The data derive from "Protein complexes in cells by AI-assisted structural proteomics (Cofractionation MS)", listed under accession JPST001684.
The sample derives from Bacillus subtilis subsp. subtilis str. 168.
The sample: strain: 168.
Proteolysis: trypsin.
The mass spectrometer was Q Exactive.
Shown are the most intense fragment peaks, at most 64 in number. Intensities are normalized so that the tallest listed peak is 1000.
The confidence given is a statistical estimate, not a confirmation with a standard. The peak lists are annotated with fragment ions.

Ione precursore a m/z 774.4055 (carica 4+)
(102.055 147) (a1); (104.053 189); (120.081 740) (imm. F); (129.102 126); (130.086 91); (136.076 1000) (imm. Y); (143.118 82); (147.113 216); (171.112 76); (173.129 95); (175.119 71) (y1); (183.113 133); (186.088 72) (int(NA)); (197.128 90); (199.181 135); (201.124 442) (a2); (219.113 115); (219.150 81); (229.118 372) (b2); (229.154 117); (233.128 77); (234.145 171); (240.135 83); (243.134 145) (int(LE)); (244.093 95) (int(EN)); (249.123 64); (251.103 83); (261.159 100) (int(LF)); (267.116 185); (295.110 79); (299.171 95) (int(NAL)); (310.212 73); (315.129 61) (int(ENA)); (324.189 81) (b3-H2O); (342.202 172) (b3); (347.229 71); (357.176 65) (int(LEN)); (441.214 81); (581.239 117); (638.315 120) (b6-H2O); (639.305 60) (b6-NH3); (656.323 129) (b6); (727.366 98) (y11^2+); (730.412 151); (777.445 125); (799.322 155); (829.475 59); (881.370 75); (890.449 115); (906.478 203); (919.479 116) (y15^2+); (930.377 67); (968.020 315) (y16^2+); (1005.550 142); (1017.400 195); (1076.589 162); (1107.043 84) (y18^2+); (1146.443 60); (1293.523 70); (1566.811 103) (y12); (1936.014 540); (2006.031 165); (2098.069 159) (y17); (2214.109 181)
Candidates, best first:
- EVLENALIDYPGTLLFVSHDRYFINR [90%]
Calculated mass: 3093.5924 Da
Mass error: +0.2 ppm
Explained intensity: 49%
Bond coverage: 10 of 25